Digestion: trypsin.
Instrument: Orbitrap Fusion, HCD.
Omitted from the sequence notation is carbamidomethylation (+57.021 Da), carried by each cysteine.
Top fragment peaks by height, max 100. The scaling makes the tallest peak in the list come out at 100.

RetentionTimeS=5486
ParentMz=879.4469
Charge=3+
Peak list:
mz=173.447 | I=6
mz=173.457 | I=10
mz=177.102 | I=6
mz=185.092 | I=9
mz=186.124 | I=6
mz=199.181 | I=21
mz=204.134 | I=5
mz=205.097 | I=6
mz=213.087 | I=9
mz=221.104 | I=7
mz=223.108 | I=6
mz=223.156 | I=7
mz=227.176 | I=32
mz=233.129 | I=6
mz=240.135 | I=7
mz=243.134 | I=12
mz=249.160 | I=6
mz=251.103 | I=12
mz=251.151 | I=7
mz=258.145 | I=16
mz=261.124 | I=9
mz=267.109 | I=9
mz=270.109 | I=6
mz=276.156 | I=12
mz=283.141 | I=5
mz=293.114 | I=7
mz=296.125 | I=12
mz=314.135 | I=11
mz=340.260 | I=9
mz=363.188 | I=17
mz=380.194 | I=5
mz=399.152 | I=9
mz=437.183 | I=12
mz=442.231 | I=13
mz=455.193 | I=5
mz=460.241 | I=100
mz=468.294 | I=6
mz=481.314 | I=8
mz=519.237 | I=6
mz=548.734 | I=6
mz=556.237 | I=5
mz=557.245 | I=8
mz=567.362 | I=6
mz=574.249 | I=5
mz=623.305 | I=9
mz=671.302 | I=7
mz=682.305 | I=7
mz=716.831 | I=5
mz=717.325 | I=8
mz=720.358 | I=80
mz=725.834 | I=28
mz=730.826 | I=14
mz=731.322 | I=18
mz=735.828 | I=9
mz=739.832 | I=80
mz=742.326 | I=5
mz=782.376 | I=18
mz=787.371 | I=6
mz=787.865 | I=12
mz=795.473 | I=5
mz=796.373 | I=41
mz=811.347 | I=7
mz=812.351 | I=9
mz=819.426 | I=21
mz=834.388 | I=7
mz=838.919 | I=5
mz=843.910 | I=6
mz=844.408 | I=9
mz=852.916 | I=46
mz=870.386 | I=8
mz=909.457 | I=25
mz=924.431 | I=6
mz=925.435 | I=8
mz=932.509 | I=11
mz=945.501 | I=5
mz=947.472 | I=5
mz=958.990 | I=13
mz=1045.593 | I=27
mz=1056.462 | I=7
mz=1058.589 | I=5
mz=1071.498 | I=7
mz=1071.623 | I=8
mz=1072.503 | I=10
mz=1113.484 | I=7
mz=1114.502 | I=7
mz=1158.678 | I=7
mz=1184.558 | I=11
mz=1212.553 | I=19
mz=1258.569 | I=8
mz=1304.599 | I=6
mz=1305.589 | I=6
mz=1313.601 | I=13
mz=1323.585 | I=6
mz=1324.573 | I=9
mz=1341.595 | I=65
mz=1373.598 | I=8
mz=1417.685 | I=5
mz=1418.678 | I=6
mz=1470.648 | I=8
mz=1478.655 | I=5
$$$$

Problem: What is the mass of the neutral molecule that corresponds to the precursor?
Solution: Subtract 1.00728 from the m/z and multiply the result by 3: 2635.319 Da.

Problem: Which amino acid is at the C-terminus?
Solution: Residue: lysine (K).

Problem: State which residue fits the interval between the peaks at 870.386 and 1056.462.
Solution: The separation is 186.076, consistent with tryptophan (W) at residue mass 186.079.

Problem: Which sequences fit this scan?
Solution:
1) ENNNNRQWGVEHILIVPYPSEK (confidence 99%)

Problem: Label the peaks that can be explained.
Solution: 276.156 is y2+ +EK; 363.188 is y3+ +S; 460.241 is y4+ +P; 623.305 is y5+ +Y; 720.358 is y6+ +P; 819.426 is y7+ +V; 932.509 is y8+ +I; 1045.593 is y9+ +L; 1158.678 is y10+ +I; 742.326 is b6+; 870.386 is b7+ +Q; 1056.462 is b8+ +W; 1113.484 is b9+ +G; 557.245 is b9++; 1212.553 is b10+ +V; 1341.595 is b11+ +E; 671.302 is b11++; 1478.655 is b12+ +H; 739.832 is b12++; 796.373 is b13++ +I; 852.916 is b14++ +L; 909.457 is b15++ +I; 958.990 is b16++ +V; 258.145 is y2-H2O+; 442.231 is y4-H2O+; 548.734 is b9-NH3++; 1323.585 is b11-H2O+; 1324.573 is b11-NH3+; 730.826 is b12-H2O++; 731.322 is b12-NH3++; 787.371 is b13-H2O++; 787.865 is b13-NH3++; 843.910 is b14-H2O++; 844.408 is b14-NH3++; 1184.558 is a10+; 1313.601 is a11+; 185.092 is int PS; 199.181 is int IL-CO; 223.156 is int HI-CO; 227.176 is int IL; 233.129 is int PY-CO; 251.151 is int HI; 261.124 is int PY; 267.109 is int EH; 296.125 is int PSE-H2O; 314.135 is int PSE; 340.260 is int ILI; 380.194 is int EHI; 574.249 is int PYPSE
Probably co-isolated: DGLPDGEFIEYDEAGK, 2+, precursor 877.89. Ions: 204.134 is y2+; 682.305 is y6+; 811.347 is y7+; 924.431 is y8+; 1071.498 is y9+